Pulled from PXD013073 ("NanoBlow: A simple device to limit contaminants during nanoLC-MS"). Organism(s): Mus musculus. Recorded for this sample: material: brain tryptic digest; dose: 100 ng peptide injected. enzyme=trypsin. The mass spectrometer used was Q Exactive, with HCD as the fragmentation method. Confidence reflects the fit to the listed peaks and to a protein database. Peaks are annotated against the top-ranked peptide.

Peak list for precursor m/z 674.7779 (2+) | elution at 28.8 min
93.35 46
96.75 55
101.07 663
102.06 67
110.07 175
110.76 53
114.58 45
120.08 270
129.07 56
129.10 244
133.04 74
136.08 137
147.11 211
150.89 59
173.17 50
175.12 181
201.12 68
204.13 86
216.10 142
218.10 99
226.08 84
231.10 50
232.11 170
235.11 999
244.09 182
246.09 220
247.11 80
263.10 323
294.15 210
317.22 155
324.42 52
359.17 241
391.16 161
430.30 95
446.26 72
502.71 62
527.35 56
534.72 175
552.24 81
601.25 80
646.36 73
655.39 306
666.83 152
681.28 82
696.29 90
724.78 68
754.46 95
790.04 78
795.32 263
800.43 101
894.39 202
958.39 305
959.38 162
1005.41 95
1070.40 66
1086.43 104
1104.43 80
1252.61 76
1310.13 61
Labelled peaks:
| m/z | ion |
|---|---|
| 147.11 | y1 +K |
| 294.15 | y2 +M[Oxidation] |
| 552.24 | y4 +EE |
| 681.28 | y5 +E |
| 795.32 | y6 +N |
| 958.39 | y7 +Y |
| 1086.43 | y8 +Q |
| 263.10 | b2 +DF |
| 391.16 | b3 +Q |
| 129.10 | y1-H2O |
| 894.39 | y7-CH4SO |
| 534.72 | y8-H2O++ |
| 235.11 | a2 |
| 101.07 | imm Q |
| 102.06 | imm E |
| 120.08 | imm F |
| 136.08 | imm Y |
Shortlist:
#1 DFQYNEEEM[Oxidation]K (secure)
Modifications: oxidation on M9
Formula: C57H81N13O23S
Precursor error: +9.2 ppm
Matched intensity: 51%
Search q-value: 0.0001
Order not shown by the fragments: D1-F2